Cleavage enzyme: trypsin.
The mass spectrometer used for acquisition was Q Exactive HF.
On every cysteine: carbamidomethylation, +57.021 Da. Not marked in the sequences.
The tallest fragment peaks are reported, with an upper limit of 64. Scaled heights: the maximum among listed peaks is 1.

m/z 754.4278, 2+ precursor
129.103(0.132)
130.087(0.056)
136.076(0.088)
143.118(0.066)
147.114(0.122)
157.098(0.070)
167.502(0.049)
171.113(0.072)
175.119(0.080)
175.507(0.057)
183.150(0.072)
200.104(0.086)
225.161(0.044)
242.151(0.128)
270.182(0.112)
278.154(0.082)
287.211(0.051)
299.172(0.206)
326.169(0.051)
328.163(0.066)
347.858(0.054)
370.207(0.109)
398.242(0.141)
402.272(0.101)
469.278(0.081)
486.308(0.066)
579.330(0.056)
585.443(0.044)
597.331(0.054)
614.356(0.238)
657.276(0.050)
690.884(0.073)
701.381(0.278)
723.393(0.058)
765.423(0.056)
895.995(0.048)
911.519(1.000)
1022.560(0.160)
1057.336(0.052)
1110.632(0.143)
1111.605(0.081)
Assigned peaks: y1 +K (147.114), y4 +LAA (402.272), y6 +PD (614.356), y7 +S (701.381), y9 +PI (911.519), y11 +AQ (1110.632), b2 +VG (157.098), b3 +L (270.182), b4 +Q (398.242), b5 +A (469.278), b6 +Q (597.331), y1-NH3 (130.087), y10-NH3 (1022.560), b6-H2O (579.330), a2 (129.103), internal GL-CO (143.118), internal GL (171.113), internal QA (200.104), internal LQ (242.151), internal GLQ (299.172), internal QAQ (328.163), internal GLQA (370.207)
Peptide matches:
#1 VGLQAQPISPDLAAK 99%
Elemental formula: C67H114N18O21 | Precursor error: +0.3 ppm | Explained intensity: 75% | Bond coverage: 9 of 14 | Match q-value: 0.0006 | Measured neutral mass: 1506.841 Da | Order not shown by the fragments: V1-G2, P7-I8, P10-D11, L12-A14